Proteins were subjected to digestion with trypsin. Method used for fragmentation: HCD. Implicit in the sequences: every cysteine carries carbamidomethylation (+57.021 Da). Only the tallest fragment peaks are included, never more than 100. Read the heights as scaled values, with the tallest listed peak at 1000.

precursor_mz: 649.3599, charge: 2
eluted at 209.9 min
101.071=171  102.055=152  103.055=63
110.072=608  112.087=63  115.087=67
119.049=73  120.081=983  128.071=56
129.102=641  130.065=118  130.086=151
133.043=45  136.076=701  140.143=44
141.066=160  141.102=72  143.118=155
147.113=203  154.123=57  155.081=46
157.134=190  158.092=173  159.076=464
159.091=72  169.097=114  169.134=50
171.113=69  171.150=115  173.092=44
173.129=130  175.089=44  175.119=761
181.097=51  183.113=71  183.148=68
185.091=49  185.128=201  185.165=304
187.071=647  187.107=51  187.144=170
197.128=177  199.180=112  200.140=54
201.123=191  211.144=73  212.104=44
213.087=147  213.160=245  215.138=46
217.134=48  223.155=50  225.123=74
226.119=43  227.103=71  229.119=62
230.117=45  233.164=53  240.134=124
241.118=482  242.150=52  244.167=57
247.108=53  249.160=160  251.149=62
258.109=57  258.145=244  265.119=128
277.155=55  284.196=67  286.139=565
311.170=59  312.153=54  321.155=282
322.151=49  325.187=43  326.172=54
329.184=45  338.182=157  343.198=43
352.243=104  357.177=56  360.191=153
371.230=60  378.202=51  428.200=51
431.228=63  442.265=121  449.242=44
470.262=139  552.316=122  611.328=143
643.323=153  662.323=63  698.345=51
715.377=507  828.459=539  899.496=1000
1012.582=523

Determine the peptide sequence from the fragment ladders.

From precursor m/z 649.3599 and charge 2+, the neutral mass comes to 1296.705 Da.

y series | from C-terminus | start H2O + H+ (19.018):
y1 175.119: +156.101 = R
y2 338.182: +163.063 = Y
y4 552.316: +214.134 = a gap that could be L/I + T
y5 715.377: +163.061 = Y
y6 828.459: +113.082 = L/I
y7 899.496: +71.037 = A
y8 1012.582: +113.086 = L/I
Difference between MH+ and the last y ion: 285.13 = a gap that could be E + R, or V + W

The b ions, taken from the N-terminus, build up from a proton (1.007):
b? 187.071: +186.064 = a gap that could be W, or A + D, or E + G
b? 286.139: +99.068 = V
b? 470.262: +184.123 = a gap that could be A + L/I

Together the steps give [186.064]VLALY[214.134]YR, with each open stretch written as its mass. Mass does not tell L from I, so L stands for either.

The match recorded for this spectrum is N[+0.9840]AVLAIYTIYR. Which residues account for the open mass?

- N[+0.9840]A: calculated 186.064, observed 186.064
- TI: calculated 214.132, observed 214.134
Peptide mass: 1296.708 Da (calculated).

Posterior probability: 99%
Fragment matches: {"112.087": "imm(R-NH3)", "136.076": "imm(Y)", "143.118": "int. AV-CO", "157.134": "int. LA-CO", "158.092": "y(1)-NH3", "159.076": "a(2)", "171.113": "int. AV", "175.119": "y(1)", "185.128": "int. LA", "185.165": "int. VL-CO", "187.071": "b(2)", "187.144": "int. TI-CO", "197.128": "int. TI-H2O", "213.160": "int. VL", "215.138": "int. TI", "247.108": "int. YT-H2O", "249.160": "int. IY-CO", "258.145": "a(3)", "265.119": "int. YT", "277.155": "int. IY", "284.196": "int. AVL", "286.139": "b(3)", "321.155": "y(2)-NH3", "338.182": "y(2)", "360.191": "int. IYT-H2O", "378.202": "int. IYT", "442.265": "a(5)", "449.242": "int. AIYT", "470.262": "b(5)", "552.316": "y(4)", "698.345": "y(5)-NH3", "715.377": "y(5)", "828.459": "y(6)", "899.496": "y(7)", "1012.582": "y(8)"}